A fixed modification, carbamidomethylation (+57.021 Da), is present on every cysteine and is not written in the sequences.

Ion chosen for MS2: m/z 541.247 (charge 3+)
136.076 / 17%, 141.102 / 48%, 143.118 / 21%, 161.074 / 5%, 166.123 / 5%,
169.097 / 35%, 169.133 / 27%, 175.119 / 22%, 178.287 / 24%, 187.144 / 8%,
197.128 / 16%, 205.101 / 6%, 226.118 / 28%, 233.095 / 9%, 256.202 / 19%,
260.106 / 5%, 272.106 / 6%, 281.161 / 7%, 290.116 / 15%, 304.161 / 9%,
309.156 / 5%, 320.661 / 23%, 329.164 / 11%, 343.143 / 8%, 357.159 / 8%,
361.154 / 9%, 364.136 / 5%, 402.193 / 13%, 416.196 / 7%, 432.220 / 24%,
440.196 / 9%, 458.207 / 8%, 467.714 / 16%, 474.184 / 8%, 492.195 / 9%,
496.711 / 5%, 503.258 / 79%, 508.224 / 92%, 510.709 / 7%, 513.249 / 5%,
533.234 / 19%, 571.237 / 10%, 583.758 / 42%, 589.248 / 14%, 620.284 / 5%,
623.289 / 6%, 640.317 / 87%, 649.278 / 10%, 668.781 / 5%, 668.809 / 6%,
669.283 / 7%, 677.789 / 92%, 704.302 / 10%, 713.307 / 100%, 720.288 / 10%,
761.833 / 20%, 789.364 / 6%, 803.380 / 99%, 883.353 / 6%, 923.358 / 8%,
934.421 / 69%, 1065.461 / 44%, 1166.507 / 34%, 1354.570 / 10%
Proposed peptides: {"VPAGMTMMYHAQER": "99%"}
Mods: none
Chemical formula: C68H108N20O20S3
Theoretical neutral mass: 1620.7211 Da
Cleavages seen: 13 of 13
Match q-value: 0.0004
Protein: Respiratory nitrate reductase 1 alpha chain (narG, P09152)
Taxon: Escherichia coli
Precursor neutral mass: 1620.719 Da
Identified fragments:
136.076 / 17% (Imm-Y), 141.102 / 48% (internal PA-CO), 143.118 / 21% (unassigned), 161.074 / 5% (unassigned), 166.123 / 5% (unassigned),
169.097 / 35% (internal PA), 169.133 / 27% (a2), 175.119 / 22% (y1), 178.287 / 24% (unassigned), 187.144 / 8% (unassigned),
197.128 / 16% (b2), 205.101 / 6% (internal MT-CO), 226.118 / 28% (internal PAG), 233.095 / 9% (internal MT), 256.202 / 19% (unassigned),
260.106 / 5% (internal AGM), 272.106 / 6% (internal GMT-H2O), 281.161 / 7% (unassigned), 290.116 / 15% (internal GMT), 304.161 / 9% (y2),
309.156 / 5% (unassigned), 320.661 / 23% (y5 2+), 329.164 / 11% (unassigned), 343.143 / 8% (unassigned), 357.159 / 8% (internal PAGM),
361.154 / 9% (internal AGMT), 364.136 / 5% (internal MTM), 402.193 / 13% (y6 2+), 416.196 / 7% (unassigned), 432.220 / 24% (y3),
440.196 / 9% (unassigned), 458.207 / 8% (internal PAGMT), 467.714 / 16% (y7 2+), 474.184 / 8% (unassigned), 492.195 / 9% (unassigned),
496.711 / 5% (unassigned), 503.258 / 79% (y4), 508.224 / 92% (y13 3+), 510.709 / 7% (unassigned), 513.249 / 5% (unassigned),
533.234 / 19% (y8 2+), 571.237 / 10% (unassigned), 583.758 / 42% (y9 2+), 589.248 / 14% (internal PAGMTM), 620.284 / 5% (unassigned),
623.289 / 6% (y5-NH3), 640.317 / 87% (y5), 649.278 / 10% (y10 2+), 668.781 / 5% (y11-H2O 2+), 668.809 / 6% (unassigned),
669.283 / 7% (y11-H2O 2+ iso1), 677.789 / 92% (y11 2+), 704.302 / 10% (y12-H2O 2+), 713.307 / 100% (y12 2+), 720.288 / 10% (unassigned),
761.833 / 20% (y13 2+), 789.364 / 6% (unassigned), 803.380 / 99% (y6), 883.353 / 6% (unassigned), 923.358 / 8% (unassigned),
934.421 / 69% (y7), 1065.461 / 44% (y8), 1166.507 / 34% (y9), 1354.570 / 10% (y11)

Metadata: Taxon: Escherichia coli. The sample: run type: fraction series; strain: K12; material: affinity pull-down eluate from cell lysate; genotype: SPA-tagged nusG; treatment: anti-FLAG pull-down, bait NusG; extract: sulfo-SDA crosslinked tryptic peptides, peptide size exclusion fraction; fraction: SEC fraction 10. Protease for the digest: trypsin. The experiment used Orbitrap Fusion Lumos as its mass spectrometer.